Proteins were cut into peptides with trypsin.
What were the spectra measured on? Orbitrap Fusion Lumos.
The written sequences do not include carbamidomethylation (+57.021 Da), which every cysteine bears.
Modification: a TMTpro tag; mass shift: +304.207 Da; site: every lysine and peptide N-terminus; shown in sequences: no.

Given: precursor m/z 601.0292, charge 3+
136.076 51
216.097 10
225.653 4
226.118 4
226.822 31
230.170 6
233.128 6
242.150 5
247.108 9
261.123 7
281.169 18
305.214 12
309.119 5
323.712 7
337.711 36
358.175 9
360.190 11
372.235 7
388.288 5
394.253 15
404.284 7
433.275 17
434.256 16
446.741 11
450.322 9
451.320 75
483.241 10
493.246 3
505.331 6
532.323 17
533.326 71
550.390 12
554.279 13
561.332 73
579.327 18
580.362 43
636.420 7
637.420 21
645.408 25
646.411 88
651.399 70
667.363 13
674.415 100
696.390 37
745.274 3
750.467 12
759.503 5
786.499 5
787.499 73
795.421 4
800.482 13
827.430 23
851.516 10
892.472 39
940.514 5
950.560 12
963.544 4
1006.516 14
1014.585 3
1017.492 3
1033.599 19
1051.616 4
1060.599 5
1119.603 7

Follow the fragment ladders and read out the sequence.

From precursor m/z 601.0292 and charge 3+, the neutral mass comes to 1800.066 Da.

y ladder (C-terminus first), start = water + proton (19.018):
y1 451.320: +432.302 = K(+304.21)
y2 580.362: +129.042 = E
y3 651.399: +71.037 = A
y4 750.467: +99.068 = V
y5 851.516: +101.049 = T
y6 1014.585: +163.069 = Y
What remains between the final y ion and the whole peptide (MH+)? 786.49 = an unassigned stretch

b series, read from the N-terminus, starting from a proton (1.007):
b1 433.275: +432.268 = Q with the terminal +304.21
b2 561.332: +128.057 = Q
b3 674.415: +113.083 = L/I
b4 787.499: +113.084 = L/I
b5 950.560: +163.061 = Y
b6 1051.616: +101.056 = T

The matching peptide is QQLLYTVAEK; 1800.064 Da is its calculated mass. Note that the steps do not separate L from I.

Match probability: 0.99
Fragment ions: {"451.320": "y_1", "580.362": "y_2", "651.399": "y_3", "750.467": "y_4", "851.516": "y_5", "1014.585": "y_6", "433.275": "b_1", "561.332": "b_2", "674.415": "b_3", "787.499": "b_4", "950.560": "b_5", "1051.616": "b_6", "1033.599": "b_6-18", "759.503": "a_4", "242.150": "internal QL", "136.076": "imm(Y)", "305.214": "whole tag"}
Probable co-eluting peptide: VEYMLQSQINPQLAGHGGR/4 at m/z 601.32, with y_5 483.241, b_2 533.326, y_6 554.279, y_7 667.363, b_3 696.390, y_8 795.421, b_4 827.430, y_9 892.472, b_5 940.514, y_10 1006.516, y_11 1119.603